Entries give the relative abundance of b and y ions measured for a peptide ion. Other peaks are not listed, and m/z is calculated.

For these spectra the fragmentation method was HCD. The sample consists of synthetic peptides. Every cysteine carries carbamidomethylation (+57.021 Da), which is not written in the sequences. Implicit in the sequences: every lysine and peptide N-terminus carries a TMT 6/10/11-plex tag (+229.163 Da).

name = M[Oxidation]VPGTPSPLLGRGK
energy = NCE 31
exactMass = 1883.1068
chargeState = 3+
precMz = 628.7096
m/z,Intensity [%],Annotation
376.276,2,y1
377.206,16,b1
433.297,8,y2
476.274,18,b2
485.324,5,y7^2
577.366,17,y9^2
627.890,2,y10^2
646.420,2,y4
656.401,4,y11^2
704.927,100,y12^2
726.416,2,b12^2
731.396,8,b5
754.462,24,y13^2
915.481,6,b7
969.641,3,y7
1056.673,1,y8
1125.618,2,b9
1153.725,4,y9
1408.847,3,y12

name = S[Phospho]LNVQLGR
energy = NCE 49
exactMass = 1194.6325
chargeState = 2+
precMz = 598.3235
m/z,Intensity [%],Annotation
175.119,100,y1
232.140,26,y2
345.224,20,y3
397.169,13,b1
473.283,14,y4
572.352,16,y5
624.296,25,b3
686.394,15,y6
799.478,13,y7

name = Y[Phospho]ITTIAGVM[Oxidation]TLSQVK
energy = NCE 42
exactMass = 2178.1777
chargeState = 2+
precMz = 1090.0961
m/z,Intensity [%],Annotation
376.276,100,y1
473.200,70,b1
475.344,26,y2
586.284,18,b2
603.403,18,y3
687.332,10,b3
690.435,24,y4
788.379,23,b4
803.519,17,y5
901.463,12,b5
972.500,24,b6
1029.522,16,b7
1128.590,7,b8

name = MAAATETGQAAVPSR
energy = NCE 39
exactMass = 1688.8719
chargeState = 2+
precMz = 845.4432
m/z,Intensity [%],Annotation
175.119,39,y1
262.151,3,y2
359.204,76,y3
361.211,100,b1
432.248,81,b2
458.272,15,y4
503.285,70,b3
529.309,13,y5
574.322,51,b4
600.346,11,y6
675.370,26,b5
728.405,4,y7
785.426,15,y8
804.412,39,b6
886.474,35,y9
905.460,17,b7
962.481,11,b8
1015.517,13,y10
1090.540,15,b9
1116.564,22,y11
1161.577,16,b10
1187.601,26,y12
1232.614,17,b11
1258.639,28,y13
1329.676,36,y14
1331.683,7,b12
1515.767,5,b14

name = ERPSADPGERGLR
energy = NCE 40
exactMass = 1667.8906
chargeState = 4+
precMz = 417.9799
m/z,Intensity [%],Annotation
175.119,25,y1
251.166,8,y4^2
258.161,7,b2^2
288.203,2,y2
306.687,3,b3^2
315.688,2,y5^2
344.198,5,y6^2
345.224,13,y3
350.203,5,b4^2
359.213,8,b1
385.722,6,b5^2
392.725,100,y7^2
442.232,1,b10^3
443.235,58,b6^2
491.761,1,b7^2
520.272,3,b8^2
529.273,1,y10^2
687.390,2,y6
770.436,1,b5
885.463,1,b6